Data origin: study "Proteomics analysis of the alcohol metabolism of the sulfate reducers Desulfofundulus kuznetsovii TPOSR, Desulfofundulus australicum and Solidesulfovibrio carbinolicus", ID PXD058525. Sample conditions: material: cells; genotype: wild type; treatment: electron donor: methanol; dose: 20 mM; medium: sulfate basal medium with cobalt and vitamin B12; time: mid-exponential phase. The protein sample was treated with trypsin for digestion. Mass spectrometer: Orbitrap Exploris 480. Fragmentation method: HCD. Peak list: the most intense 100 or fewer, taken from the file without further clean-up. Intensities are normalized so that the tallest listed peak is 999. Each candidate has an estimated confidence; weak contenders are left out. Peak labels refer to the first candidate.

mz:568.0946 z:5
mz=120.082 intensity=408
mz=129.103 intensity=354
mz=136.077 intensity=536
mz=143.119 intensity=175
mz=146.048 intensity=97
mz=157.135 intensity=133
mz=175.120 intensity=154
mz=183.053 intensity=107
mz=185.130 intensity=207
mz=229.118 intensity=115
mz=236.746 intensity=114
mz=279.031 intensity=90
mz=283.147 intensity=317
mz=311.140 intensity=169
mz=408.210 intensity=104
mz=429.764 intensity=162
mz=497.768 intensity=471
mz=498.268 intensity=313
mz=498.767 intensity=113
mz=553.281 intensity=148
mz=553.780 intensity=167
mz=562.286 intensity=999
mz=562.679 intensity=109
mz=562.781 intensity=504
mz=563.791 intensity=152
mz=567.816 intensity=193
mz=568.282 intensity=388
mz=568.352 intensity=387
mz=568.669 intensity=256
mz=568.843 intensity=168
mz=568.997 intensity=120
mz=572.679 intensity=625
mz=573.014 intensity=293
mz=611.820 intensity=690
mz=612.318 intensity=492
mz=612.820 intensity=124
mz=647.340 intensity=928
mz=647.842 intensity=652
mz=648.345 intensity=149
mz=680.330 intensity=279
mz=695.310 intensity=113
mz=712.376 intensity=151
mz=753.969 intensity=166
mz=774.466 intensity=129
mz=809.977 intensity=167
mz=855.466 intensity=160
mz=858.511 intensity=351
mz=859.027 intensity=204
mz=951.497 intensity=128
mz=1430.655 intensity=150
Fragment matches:
120.082  Imm-F
136.077  Imm-Y
157.135  internal AI-CO
175.120  y1
185.130  internal AI
229.118  internal LD
283.147  a2
311.140  b2
497.768  y8++
498.268  y8++ M+1
498.767  y8++ M+2
553.281  y9-H2O++
553.780  y9-H2O++ M+1
562.286  y9++
611.820  y10++
612.318  y10++ M+1
612.820  y10++ M+2
647.340  y11++
647.842  y11++ M+1
648.345  y11++ M+2
680.330  b11++
Leading candidate: YFTYLDKEAIDALAVETAERPHQR
How sure: high
Alternatives: none in contention
PTMs: none
Theoretical neutral mass: 2835.4192 Da
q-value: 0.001
Source protein: Tyrosine--tRNA ligase (tyrS, A0A4P6HU74)
Measured neutral mass: 2835.437 Da
Order taken from the database: Y1-F2, T3-D11, A12-L13, T17-Q23